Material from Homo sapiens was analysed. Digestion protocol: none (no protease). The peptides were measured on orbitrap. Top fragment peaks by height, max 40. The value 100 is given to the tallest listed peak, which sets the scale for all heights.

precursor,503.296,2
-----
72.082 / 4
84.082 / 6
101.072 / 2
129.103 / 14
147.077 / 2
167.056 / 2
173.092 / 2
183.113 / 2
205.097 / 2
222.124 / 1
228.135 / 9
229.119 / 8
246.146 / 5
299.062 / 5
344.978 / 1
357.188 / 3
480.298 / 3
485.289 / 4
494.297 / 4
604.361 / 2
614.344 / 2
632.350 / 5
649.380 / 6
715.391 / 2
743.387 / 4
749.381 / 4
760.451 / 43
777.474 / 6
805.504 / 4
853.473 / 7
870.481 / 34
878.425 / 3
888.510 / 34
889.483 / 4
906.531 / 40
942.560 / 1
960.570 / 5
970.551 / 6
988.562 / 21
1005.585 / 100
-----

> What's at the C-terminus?
V = valine.

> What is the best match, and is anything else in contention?
AERKFKQV 0.99

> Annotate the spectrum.
72.082 is immonium V, 84.082 is immonium K-NH3, 101.072 is immonium Q, 173.092 is a_2, 228.135 is y_2-H2O, 229.119 is y_2-NH3, 246.146 is y_2, 357.188 is b_3, 485.289 is b_4, 494.297 is prec-H2O^2+, 604.361 is a_5, 614.344 is b_5-H2O, 632.350 is b_5, 760.451 is b_6, 805.504 is y_6, 870.481 is b_7-H2O, 888.510 is b_7, 1005.585 is prec

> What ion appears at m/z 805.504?
m/z 805.504 is assigned as y_6, that is, the last 6 residues (RKFKQV), charge 1+.

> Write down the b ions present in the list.
b3, b4, b5, b6 and b7.

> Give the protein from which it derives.
DnaJ homolog subfamily B member 6 (DNAJB6, O75190), residues 42 to 49.